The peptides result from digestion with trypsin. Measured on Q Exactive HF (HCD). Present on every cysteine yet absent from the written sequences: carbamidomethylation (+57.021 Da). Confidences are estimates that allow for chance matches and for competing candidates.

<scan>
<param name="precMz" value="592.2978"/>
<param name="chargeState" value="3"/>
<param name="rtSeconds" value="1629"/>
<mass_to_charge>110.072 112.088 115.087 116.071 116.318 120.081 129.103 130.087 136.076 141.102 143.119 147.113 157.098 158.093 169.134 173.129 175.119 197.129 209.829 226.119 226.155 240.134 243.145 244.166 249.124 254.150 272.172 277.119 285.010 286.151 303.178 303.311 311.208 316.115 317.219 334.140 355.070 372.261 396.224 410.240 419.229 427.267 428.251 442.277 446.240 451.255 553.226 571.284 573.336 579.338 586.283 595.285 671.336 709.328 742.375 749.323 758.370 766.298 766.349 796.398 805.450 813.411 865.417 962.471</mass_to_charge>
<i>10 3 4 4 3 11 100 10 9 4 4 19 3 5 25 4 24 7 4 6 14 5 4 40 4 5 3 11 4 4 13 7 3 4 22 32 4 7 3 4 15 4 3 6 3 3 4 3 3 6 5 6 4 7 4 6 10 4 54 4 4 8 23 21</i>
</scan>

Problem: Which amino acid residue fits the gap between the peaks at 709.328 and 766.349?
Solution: The peaks are 57.021 apart, matching glycine (G) with residue mass 57.021.

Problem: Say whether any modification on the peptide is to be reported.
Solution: No, none to report.

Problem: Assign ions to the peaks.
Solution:
175.119  y1 +R
303.178  y2 +Q
595.285  y4 +YE
709.328  y5 +N
766.349  y6 +G
865.417  y7 +V
962.471  y8 +P
427.267  b4
671.336  b6 +DE
742.375  b7 +A
813.411  b8 +A
158.093  y1-NH3
286.151  y2-NH3
749.323  y6-NH3
410.240  b4-NH3
240.134  AAP internal
254.150  PVG internal
316.115  ADE internal
112.088  R-NH3 immonium
136.076  Y immonium

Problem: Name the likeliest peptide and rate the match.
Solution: LNKADEAAPVGNYEQR
Certainty: 0.99
Could also be: n/a

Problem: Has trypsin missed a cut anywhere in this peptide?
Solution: 1, located after K3.